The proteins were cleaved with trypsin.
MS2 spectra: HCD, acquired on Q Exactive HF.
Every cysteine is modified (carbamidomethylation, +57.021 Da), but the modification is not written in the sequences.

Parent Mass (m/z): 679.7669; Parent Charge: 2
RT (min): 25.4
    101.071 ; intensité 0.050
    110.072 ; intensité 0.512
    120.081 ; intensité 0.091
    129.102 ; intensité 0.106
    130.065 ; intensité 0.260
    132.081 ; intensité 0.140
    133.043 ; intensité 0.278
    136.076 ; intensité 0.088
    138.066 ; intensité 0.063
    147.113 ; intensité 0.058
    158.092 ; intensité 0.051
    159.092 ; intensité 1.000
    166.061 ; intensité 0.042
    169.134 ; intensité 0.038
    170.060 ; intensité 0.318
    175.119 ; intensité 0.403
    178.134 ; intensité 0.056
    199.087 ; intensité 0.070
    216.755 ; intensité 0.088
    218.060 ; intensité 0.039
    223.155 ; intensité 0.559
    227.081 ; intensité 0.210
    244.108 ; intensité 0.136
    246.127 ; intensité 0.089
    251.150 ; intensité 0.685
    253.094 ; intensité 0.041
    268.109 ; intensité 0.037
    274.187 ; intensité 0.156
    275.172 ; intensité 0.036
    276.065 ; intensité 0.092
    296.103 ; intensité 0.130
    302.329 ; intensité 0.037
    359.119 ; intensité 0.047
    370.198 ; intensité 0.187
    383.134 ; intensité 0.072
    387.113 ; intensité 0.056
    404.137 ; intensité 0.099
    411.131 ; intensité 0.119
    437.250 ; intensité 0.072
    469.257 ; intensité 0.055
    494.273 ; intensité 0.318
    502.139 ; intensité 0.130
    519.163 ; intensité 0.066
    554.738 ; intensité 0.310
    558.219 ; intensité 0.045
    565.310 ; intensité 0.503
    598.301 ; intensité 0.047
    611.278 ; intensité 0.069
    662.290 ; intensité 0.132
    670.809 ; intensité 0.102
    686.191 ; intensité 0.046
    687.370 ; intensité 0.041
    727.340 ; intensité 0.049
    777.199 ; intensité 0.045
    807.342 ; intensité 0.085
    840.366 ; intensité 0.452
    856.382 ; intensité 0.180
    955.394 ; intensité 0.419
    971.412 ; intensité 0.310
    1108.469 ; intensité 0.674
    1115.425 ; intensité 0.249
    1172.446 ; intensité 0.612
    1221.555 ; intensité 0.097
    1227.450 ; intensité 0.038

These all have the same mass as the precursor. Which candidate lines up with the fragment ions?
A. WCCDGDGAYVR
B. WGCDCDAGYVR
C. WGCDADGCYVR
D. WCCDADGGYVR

Candidate B: WGCDCDAGYVR.

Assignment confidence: 99%
Ions assigned:
imm. C(cam)	133.043
imm. Y	136.076
y1-NH3	158.092
imm. W	159.092
y1	175.119
b2	244.108
y2	274.187
b3	404.137
y3	437.250
y4	494.273
b4	519.163
y9++	558.219
y5	565.310
y7	840.366
y8	955.394
y9	1115.425
y10	1172.446
Probable co-eluting peptide: HLHDEEEFFR [z=2] - b2 251.150, y3 469.257, y4 598.301, y5 727.340, y6 856.382, y7 971.412, y8 1108.469, y9 1221.555